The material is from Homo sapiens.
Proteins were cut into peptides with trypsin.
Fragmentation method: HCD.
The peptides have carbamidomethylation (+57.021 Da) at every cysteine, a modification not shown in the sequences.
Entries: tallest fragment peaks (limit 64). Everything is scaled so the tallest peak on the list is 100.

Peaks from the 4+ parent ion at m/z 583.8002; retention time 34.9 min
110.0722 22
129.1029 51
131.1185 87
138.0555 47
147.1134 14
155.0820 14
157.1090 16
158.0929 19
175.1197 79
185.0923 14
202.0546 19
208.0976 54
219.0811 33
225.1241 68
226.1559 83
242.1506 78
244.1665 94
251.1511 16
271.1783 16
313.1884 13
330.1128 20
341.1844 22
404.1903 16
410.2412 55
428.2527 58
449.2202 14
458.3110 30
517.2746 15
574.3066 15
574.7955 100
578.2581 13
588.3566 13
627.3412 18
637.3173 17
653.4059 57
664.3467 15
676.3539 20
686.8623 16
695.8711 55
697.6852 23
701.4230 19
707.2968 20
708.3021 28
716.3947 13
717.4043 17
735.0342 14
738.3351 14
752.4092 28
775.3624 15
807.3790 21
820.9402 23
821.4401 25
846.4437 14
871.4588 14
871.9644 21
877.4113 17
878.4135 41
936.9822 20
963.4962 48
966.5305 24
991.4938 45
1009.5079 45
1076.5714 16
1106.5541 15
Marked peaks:
110.0722  immonium H
129.1029  y1-H2O
147.1134  y1
225.1241  b2-NH3
226.1559  y2-H2O
242.1506  b2
244.1665  y2
313.1884  b3
404.1903  b10(3+)
410.2412  y4-H2O
428.2527  y4
627.3412  y11(2+)
653.4059  y6
686.8623  y12-H2O(2+)
695.8711  y12(2+)
697.6852  y18(3+)
752.4092  y13(2+)
820.9402  y14(2+)
821.4401  y14(2+)+i
871.4588  y15(2+)
871.9644  y15(2+)+i
936.9822  y16(2+)
966.5305  y9
Shortlist:
1. LQAM(ox)MTHLHMRPSEPKPSPK - 75%
2. LQAMM(ox)THLHMRPSEPKPSPK - 25%
The peaks do not settle the modification site.